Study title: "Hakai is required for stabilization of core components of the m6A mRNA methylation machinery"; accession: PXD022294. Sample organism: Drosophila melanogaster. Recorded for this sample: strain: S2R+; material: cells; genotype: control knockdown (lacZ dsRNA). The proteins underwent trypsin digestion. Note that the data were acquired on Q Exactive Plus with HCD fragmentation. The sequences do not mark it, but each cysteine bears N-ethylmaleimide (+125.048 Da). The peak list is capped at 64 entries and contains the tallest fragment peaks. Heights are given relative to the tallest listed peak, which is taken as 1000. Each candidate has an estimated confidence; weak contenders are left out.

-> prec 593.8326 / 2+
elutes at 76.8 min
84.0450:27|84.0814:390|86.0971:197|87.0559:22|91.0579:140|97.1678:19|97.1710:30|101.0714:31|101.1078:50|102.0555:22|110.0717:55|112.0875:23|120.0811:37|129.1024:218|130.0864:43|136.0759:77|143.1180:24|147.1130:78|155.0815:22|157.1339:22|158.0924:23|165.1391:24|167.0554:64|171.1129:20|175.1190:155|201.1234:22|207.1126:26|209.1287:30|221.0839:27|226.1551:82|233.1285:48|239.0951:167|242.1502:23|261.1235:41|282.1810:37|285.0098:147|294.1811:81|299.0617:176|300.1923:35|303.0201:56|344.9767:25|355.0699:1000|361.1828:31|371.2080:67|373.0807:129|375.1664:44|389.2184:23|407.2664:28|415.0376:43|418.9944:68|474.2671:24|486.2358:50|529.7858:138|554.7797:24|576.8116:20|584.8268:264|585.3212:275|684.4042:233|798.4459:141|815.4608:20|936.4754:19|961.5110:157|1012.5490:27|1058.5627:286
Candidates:
1. KPYNPILGER, secure
Elemental formula: C54H87N15O15 | Calculated monoisotopic mass: 1185.6506 Da | Precursor error: +0.0 ppm | Share of listed intensity explained: 52% | Backbone bonds with an ion: 8 of 9 | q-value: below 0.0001
Identified fragments:
84.0814	immonium K-NH3
1058.5627	y9
585.3212	precursor-NH3^2+
584.8268	precursor-H2O^2+
684.4042	y6
86.0971	immonium L/I
961.5110	y8
175.1190	y1
798.4459	y7
529.7858	y9^2+
226.1551	b2
294.1811	y5^2+
136.0759	immonium Y
371.2080	b3-H2O
101.1078	a1
486.2358	b4-NH3
233.1285	int PY-CO
375.1664	int PYN
261.1235	int PY
361.1828	y3
209.1287	b2-NH3
84.0450	immonium E-H2O
1012.5490	b9
474.2671	y4
143.1180	int LG-CO
112.0875	immonium R-NH3
389.2184	b3
158.0924	y1-NH3
87.0559	immonium N
102.0555	immonium E
171.1129	int LG